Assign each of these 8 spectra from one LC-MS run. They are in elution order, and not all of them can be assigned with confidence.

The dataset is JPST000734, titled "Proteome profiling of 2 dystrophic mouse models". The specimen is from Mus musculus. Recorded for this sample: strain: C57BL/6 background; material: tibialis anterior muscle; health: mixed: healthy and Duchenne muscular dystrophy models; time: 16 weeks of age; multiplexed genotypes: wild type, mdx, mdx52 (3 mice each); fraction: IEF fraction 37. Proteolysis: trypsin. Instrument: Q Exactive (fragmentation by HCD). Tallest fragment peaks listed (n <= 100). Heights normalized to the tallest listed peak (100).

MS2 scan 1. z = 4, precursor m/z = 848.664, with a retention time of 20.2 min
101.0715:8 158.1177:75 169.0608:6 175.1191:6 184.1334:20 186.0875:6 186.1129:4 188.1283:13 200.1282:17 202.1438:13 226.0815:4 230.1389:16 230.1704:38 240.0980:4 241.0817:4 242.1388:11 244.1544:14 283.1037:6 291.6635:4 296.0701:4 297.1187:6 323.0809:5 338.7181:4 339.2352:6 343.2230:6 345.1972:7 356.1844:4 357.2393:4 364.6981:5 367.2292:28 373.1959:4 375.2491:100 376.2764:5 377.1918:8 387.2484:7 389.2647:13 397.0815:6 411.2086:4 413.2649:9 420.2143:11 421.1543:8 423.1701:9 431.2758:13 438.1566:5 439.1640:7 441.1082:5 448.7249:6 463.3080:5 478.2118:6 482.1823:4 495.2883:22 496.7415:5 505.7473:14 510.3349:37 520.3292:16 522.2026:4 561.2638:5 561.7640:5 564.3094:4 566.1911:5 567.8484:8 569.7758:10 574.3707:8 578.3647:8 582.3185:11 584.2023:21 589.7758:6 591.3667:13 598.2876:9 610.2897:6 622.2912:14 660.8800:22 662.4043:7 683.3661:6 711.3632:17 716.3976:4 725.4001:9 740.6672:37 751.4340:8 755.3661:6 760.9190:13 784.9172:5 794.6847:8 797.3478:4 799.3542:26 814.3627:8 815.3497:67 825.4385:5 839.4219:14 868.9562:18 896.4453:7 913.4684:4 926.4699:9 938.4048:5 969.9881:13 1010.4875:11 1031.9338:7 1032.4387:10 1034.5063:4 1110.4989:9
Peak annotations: y1 376.2764 | y2 463.3080 | y3 520.3292 | y4 591.3667 | y5 662.4043 | y6²⁺ 510.3349 | y7²⁺ 567.8484 | y9²⁺ 660.8800 | y10²⁺ 725.4001 | y11²⁺ 760.9190 | y12²⁺ 825.4385 | y13²⁺ 868.9562 | y14²⁺ 926.4699 | y15²⁺ 969.9881 | y16²⁺ 1034.5063 | b1 367.2292 | b2 495.2883 | b3 582.3185 | b3²⁺ 291.6635 | b4 711.3632 | b4²⁺ 356.1844 | b5 839.4219 | b5²⁺ 420.2143 | b6 896.4453 | b6²⁺ 448.7249 | b7 1010.4875 | b7²⁺ 505.7473 | b8²⁺ 569.7758 | b9²⁺ 598.2876 | y10-H2O²⁺ 716.3976 | b3-H2O 564.3094 | b5-H2O²⁺ 411.2086 | b7-H2O²⁺ 496.7415 | b8-NH3²⁺ 561.2638 | b9-NH3²⁺ 589.7758 | a1 339.2352 | a4 683.3661 | imm(Q) 101.0715 | whole tag 230.1704 | b8-NH3²⁺ 13C 561.7640
Best match: [TMT6plex]-HQSEQGNQGQESDSEAEGEDK[TMT6plex]AAGSK[TMT6plex] as its M+1 isotope
Confidence in the match: firm, 99%

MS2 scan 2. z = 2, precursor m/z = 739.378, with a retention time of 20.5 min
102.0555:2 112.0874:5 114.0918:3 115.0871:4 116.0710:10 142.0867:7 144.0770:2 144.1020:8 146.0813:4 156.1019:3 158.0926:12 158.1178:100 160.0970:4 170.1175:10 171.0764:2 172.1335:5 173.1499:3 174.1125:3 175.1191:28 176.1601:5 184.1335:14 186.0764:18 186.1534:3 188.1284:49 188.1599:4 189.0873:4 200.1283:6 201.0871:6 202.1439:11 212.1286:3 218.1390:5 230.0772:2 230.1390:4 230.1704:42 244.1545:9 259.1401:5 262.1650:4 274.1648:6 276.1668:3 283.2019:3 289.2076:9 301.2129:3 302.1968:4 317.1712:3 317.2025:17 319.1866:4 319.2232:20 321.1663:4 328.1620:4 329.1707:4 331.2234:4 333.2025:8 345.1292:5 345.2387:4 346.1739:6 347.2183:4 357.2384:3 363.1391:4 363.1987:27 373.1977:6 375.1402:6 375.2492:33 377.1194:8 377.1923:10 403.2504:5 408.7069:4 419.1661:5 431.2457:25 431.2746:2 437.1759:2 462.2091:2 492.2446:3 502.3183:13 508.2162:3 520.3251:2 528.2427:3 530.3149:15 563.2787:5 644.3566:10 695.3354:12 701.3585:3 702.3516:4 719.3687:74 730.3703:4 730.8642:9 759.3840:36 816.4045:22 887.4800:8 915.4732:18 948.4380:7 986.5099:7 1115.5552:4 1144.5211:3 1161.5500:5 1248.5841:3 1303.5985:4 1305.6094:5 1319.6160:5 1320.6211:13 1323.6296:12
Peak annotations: y1 175.1191 | y2 276.1668 | y3 363.1987 | y4 492.2446 | y5 563.2787 | y7 719.3687 | y9 948.4380 | y11 1161.5500 | b1 317.2025 | b2 431.2457 | b3 530.3149 | b4 644.3566 | b5 759.3840 | b6 816.4045 | b7 915.4732 | b8 986.5099 | b9 1115.5552 | y1-NH3 158.0926 | y2-NH3 259.1401 | y3-NH3 346.1739 | y7-H2O 701.3585 | y11-NH3 1144.5211 | a1 289.2076 | a2 403.2504 | a3 502.3183 | a7 887.4800 | p-H2O²⁺ 730.3703 | p-NH3²⁺ 730.8642 | int. NVN 328.1620 | imm(R-NH3) 112.0874 | whole tag 230.1704
Best match: [TMT6plex]-SNVNDGVAQ[Deamidated]STR
Confidence in the match: firm, 99%

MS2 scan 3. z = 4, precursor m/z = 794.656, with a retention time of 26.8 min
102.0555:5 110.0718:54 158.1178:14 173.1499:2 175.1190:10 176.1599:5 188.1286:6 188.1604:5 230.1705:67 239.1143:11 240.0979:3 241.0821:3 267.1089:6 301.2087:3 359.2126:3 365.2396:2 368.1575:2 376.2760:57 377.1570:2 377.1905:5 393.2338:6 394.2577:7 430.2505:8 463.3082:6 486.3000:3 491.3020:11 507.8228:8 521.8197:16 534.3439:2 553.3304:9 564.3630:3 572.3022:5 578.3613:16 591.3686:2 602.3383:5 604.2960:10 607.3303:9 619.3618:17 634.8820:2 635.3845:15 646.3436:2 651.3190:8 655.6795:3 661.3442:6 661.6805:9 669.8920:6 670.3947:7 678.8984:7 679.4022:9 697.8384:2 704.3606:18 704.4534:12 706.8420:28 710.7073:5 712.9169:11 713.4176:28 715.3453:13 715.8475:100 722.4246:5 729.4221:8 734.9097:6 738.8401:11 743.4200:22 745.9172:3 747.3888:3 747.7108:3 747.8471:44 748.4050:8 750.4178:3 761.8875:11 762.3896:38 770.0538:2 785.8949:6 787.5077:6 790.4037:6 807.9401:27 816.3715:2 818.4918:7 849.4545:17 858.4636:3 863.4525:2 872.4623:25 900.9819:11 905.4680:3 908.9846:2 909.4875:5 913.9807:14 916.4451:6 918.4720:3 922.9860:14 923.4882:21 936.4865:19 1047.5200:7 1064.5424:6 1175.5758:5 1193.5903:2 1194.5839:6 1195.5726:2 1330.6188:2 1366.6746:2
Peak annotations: y1 376.2760 | y2 491.3020 | y3 619.3618 | y4 748.4050 | y5 849.4545 | y6 936.4865 | y7 1064.5424 | y8 1193.5903 | b1 301.2087 | b2 430.2505 | b3 787.5077 | b3²⁺ 394.2577 | b5²⁺ 486.3000 | b6²⁺ 521.8197 | b7²⁺ 578.3613 | b8²⁺ 635.3845 | b9²⁺ 678.8984 | b10²⁺ 743.4200 | b11²⁺ 807.9401 | b12²⁺ 872.4623 | b13²⁺ 922.9860 | b14³⁺ 661.3442 | b15³⁺ 704.3606 | y3-NH3 602.3383 | y6-H2O 918.4720 | y7-NH3 1047.5200 | y8-H2O 1175.5758 | b9-H2O²⁺ 669.8920 | b10-NH3²⁺ 734.9097 | b12-H2O²⁺ 863.4525 | b13-H2O²⁺ 913.9807 | int. ETH 368.1575 | imm(E) 102.0555 | imm(H) 110.0718 | whole tag 230.1705 | b14³⁺ 13C 661.6805 | b9-H2O²⁺ 13C 670.3947 | b9²⁺ 13C 679.4022 | b13²⁺ 13C 923.4882 | y8 13C 1194.5839
Best match: [TMT6plex]-AEK[TMT6plex]PSALNSEEETHEQSTEQDK[TMT6plex] as its M+1 isotope
Confidence in the match: firm, 99%

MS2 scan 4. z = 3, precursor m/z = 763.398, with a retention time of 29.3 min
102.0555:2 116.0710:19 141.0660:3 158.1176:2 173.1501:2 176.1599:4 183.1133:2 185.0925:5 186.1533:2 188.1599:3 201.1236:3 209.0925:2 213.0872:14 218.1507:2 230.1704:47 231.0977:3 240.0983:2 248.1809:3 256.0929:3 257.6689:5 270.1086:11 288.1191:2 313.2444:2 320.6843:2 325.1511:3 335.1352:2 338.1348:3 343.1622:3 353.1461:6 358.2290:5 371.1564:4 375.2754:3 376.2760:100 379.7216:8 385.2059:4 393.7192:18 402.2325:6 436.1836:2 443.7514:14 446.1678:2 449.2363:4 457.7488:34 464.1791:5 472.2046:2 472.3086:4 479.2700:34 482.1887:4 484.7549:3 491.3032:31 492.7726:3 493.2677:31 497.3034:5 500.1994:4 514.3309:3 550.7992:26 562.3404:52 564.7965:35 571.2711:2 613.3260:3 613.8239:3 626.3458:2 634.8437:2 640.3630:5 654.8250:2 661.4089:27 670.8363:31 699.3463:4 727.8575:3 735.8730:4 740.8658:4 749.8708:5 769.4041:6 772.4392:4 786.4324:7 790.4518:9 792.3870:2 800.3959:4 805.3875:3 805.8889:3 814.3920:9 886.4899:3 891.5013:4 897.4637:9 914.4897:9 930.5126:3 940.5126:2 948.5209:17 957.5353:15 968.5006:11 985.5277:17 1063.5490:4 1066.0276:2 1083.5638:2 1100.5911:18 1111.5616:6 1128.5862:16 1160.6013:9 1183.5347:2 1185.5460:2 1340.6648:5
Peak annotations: y1 376.2760 | y2 491.3032 | y3 562.3404 | y4 661.4089 | y5 790.4518 | y6 891.5013 | y7 948.5209 | y8 1063.5490 | y9 1160.6013 | b1 358.2290 | b2 514.3309 | b2²⁺ 257.6689 | b4 786.4324 | b4²⁺ 393.7192 | b5 914.4897 | b5²⁺ 457.7488 | b6 985.5277 | b6²⁺ 493.2677 | b7 1128.5862 | b7²⁺ 564.7965 | b8²⁺ 613.3260 | b9 1340.6648 | b9²⁺ 670.8363 | b10²⁺ 699.3463 | b11²⁺ 749.8708 | b12²⁺ 814.3920 | y5-H2O 772.4392 | y7-H2O 930.5126 | b2-NH3 497.3034 | b3-NH3 640.3630 | b3-NH3²⁺ 320.6843 | b4-NH3 769.4041 | b4-NH3²⁺ 385.2059 | b5-NH3 897.4637 | b5-NH3²⁺ 449.2363 | b6-NH3 968.5006 | b6-NH3²⁺ 484.7549 | b7-NH3 1111.5616 | b11-H2O²⁺ 740.8658 | b12-H2O²⁺ 805.3875 | a5 886.4899 | a6 957.5353 | a7 1100.5911 | int. PD-CO 185.0925 | int. PD 213.0872 | int. TE 231.0977 | int. PDG 270.1086 | int. GTE 288.1191 | int. QAE[Methyl]-H2O 325.1511 | int. QAE[Methyl] 343.1622 | int. PDGT 371.1564 | int. E[Methyl]EQA 472.2046 | int. PDGTE 500.1994 | imm(E) 102.0555 | whole tag 230.1704 | b8²⁺ 13C 613.8239 | b12-H2O²⁺ 13C 805.8889
Best match: [TMT6plex]-QRE[Methyl]EQAE[Methyl]PDGTEVADK[TMT6plex]
Confidence in the match: tentative, 45%
Next best: [TMT6plex]-QREE[Methyl]QAE[Methyl]PDGTEVADK[TMT6plex] - tentative, 45%
The peaks do not settle the modification site.

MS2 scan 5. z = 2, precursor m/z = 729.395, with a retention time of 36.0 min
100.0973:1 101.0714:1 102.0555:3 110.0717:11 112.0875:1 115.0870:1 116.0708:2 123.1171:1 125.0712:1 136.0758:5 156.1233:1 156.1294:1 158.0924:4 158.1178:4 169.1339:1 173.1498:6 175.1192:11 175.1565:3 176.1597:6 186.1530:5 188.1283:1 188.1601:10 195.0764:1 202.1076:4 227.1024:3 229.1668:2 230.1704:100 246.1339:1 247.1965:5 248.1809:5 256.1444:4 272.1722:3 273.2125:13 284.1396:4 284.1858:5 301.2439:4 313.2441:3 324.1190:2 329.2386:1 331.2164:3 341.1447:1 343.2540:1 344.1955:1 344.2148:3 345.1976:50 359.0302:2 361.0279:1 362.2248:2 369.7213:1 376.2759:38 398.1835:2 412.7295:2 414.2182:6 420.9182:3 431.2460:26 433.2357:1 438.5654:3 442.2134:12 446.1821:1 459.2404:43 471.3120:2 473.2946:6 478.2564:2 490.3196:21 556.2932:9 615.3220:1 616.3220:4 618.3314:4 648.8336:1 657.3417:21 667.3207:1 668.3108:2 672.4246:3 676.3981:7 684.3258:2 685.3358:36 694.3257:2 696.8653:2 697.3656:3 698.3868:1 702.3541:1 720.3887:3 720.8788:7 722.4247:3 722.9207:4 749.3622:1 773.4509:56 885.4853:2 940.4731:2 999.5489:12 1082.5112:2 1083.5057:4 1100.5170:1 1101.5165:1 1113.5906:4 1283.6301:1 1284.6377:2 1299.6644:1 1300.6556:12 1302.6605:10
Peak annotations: y1 376.2759 | y2 490.3196 | y3 676.3981 | y4 773.4509 | y6 999.5489 | y7 1113.5906 | b1 345.1976 | b2 459.2404 | b3 556.2932 | b4 685.3358 | b7 1082.5112 | y2-NH3 473.2946 | b2-NH3 442.2134 | b4-H2O 667.3207 | b4-NH3 668.3108 | a2 431.2460 | a4 657.3417 | p-H2O²⁺ 720.3887 | p-NH3²⁺ 720.8788 | int. PE 227.1024 | int. PW-CO 256.1444 | int. PW 284.1396 | int. NPE 341.1447 | int. PWN 398.1835 | imm(E) 102.0555 | whole tag 230.1704
Best match: [TMT6plex]-N[Deamidated]NPEPWNK[TMT6plex]
Confidence in the match: firm, 98%

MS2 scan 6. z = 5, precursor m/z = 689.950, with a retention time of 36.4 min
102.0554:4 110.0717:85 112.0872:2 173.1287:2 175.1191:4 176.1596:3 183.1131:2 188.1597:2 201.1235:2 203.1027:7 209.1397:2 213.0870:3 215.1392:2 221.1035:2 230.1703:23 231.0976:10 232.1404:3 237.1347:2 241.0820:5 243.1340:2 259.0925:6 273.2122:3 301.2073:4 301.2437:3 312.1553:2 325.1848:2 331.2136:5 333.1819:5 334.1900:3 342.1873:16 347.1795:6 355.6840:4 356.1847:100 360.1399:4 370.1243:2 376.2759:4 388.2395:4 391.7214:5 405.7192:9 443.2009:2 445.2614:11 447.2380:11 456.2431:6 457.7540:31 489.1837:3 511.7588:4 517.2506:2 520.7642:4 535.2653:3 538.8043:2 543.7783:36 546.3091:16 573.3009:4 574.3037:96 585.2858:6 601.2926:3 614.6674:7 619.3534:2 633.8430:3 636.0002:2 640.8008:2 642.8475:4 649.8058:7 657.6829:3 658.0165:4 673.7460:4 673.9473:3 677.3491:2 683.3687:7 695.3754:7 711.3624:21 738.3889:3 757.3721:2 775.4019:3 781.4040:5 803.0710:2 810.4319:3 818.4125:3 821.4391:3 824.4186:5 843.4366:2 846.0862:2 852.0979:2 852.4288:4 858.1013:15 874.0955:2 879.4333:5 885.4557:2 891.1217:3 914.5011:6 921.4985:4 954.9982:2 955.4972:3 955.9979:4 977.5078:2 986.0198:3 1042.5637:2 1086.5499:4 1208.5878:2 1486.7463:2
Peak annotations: y1 175.1191 | y2 232.1404 | y4 443.2009 | y6 914.5011 | y6²⁺ 457.7540 | y8 1086.5499 | y8²⁺ 543.7783 | y9²⁺ 601.2926 | y13³⁺ 636.0002 | y19³⁺ 879.4333 | b1 301.2073 | b2 388.2395 | b3 445.2614 | b4 574.3037 | b5 711.3624 | b5²⁺ 356.1847 | b6 810.4319 | b6²⁺ 405.7192 | b7²⁺ 456.2431 | b8²⁺ 520.7642 | b9²⁺ 585.2858 | b10²⁺ 649.8058 | y8-NH3²⁺ 535.2653 | b5-H2O²⁺ 347.1795 | b7-H2O²⁺ 447.2380 | b8-H2O²⁺ 511.7588 | b10-H2O²⁺ 640.8008 | a1 273.2122 | a4 546.3091 | a5 683.3687 | int. VT-CO 173.1287 | int. VT-H2O 183.1131 | int. VT 201.1235 | int. TE-CO 203.1027 | int. HV-CO 209.1397 | int. TE-H2O 213.0870 | int. EI-CO 215.1392 | int. TE 231.0976 | int. HV 237.1347 | int. EE-H2O 241.0820 | int. EI 243.1340 | int. EE 259.0925 | int. TEE 360.1399 | int. TEEE 489.1837 | int. M[Oxidation]K[TMT6plex]DG 677.3491 | imm(E) 102.0554 | imm(H) 110.0717 | imm(R-NH3) 112.0872 | whole tag 230.1703
Best match: [TMT6plex]-ASGEHVTEEEIESLM[Oxidation]K[TMT6plex]DGDK[TMT6plex]NND[Dehydrated]GR
Confidence in the match: good, 85%

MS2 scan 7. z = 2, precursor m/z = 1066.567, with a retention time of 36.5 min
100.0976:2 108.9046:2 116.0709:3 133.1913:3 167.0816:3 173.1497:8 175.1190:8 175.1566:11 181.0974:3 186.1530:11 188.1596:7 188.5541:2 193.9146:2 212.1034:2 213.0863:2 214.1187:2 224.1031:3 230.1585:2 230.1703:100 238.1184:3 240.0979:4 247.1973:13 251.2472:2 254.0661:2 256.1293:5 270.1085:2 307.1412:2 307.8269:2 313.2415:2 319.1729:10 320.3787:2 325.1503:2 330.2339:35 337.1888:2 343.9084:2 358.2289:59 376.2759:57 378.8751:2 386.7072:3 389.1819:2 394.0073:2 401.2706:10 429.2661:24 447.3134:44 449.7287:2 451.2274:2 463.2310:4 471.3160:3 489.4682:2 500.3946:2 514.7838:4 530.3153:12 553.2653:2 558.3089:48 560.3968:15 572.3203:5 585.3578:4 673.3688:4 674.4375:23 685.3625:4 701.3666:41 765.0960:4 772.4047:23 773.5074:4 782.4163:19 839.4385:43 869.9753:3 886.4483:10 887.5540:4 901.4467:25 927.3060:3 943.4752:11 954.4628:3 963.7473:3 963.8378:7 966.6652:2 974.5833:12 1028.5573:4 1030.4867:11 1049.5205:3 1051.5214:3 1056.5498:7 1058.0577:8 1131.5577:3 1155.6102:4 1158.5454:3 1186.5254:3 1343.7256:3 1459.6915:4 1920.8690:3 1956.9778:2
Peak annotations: y1 376.2759 | y2 447.3134 | y3 560.3968 | y4 674.4375 | y5 773.5074 | y6 887.5540 | y7 974.5833 | b1 358.2289 | b2 429.2661 | b3 558.3089 | b4 701.3666 | b5 772.4047 | b6 901.4467 | b7 1030.4867 | b8 1158.5454 | a1 330.2339 | a2 401.2706 | a3 530.3153 | a4 673.3688 | p-NH3²⁺ 1058.0577 | int. NV 214.1187 | whole tag 230.1703
Best match: [TMT6plex]-QAEE[Methyl]AEEQSNVNLAK[TMT6plex]
Confidence in the match: good, 85%

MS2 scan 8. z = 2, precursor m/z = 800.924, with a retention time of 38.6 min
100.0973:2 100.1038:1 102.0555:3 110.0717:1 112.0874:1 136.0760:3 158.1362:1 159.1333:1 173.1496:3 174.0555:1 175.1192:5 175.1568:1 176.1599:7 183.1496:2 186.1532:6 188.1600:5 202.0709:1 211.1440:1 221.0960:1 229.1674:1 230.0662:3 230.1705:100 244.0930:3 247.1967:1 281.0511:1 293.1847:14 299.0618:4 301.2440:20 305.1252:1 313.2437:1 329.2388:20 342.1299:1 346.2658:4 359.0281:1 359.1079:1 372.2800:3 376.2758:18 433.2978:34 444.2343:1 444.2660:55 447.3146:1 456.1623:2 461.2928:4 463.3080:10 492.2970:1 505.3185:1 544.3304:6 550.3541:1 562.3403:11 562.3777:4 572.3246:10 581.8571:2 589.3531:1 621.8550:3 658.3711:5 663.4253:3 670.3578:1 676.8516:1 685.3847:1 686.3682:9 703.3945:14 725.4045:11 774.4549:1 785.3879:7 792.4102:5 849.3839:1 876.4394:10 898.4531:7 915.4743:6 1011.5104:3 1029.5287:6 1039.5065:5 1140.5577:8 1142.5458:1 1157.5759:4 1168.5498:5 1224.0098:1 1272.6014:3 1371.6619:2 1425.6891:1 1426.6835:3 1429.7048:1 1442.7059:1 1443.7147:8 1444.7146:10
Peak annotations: y1 376.2758 | y2 433.2978 | y3 562.3403 | y4 725.4045 | y5 915.4743 | y6 1029.5287 | y7 1157.5759 | y8 1272.6014 | b1 329.2388 | b2 444.2660 | b3 572.3246 | b4 686.3682 | b5 876.4394 | b6 1039.5065 | b7 1168.5498 | y5-NH3 898.4531 | y6-H2O 1011.5104 | y7-NH3 1140.5577 | a1 301.2440 | a3 544.3304 | a4 658.3711 | p-NH3²⁺ 792.4102 | int. DQ 244.0930 | int. NW[Trp->Kynurenin] 305.1252 | imm(E) 102.0555 | imm(Y) 136.0760 | whole tag 230.1705
Best match: [TMT6plex]-VDQNW[Trp->Kynurenin]YEGK[TMT6plex]
Confidence in the match: good, 90%